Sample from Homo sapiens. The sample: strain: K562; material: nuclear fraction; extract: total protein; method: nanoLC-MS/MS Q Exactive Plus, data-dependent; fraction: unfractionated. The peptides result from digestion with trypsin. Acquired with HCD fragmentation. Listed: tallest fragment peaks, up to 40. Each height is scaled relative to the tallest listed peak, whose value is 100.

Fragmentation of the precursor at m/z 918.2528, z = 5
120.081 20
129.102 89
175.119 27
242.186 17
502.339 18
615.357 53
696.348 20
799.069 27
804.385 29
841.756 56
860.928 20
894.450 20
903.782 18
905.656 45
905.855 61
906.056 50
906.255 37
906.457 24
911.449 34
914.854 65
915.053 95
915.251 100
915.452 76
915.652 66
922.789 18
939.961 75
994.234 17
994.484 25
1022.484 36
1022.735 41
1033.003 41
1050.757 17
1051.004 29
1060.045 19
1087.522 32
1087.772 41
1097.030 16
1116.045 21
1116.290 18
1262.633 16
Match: KLFIGGLSFETTDESLRSHFEQWGTLTDC[+57.0215]VVM[+15.9949]RDPNTKR
Confidence: 90%
Alternatives: n/a
PTMs: carbamidomethylation on C29 and oxidation on M32
Intensity explained: 55%
Measured neutral mass: 4586.228 Da
Order taken from the database: K1-L2, F3-I4, G5-H19, F20-E21, T27-D28, C29-D34, P35-K38
Assigned peaks:
915.251	precursor-NH3^5+ 13C2
915.053	precursor-NH3^5+ 13C
915.452	precursor-NH3^5+ 13C3
939.961	y16^2+
914.854	precursor-NH3^5+
841.756	b22^3+
615.357	y5
1033.003	y17^2+
911.449	y15^2+
804.385	y13^2+
799.069	b21^3+
175.119	y1
696.348	y11^2+
120.081	immonium F
860.928	y14^2+
1060.045	b19^2+
922.789	b24^3+
502.339	b4
903.782	b23^3+
242.186	b2
1097.030	y18^2+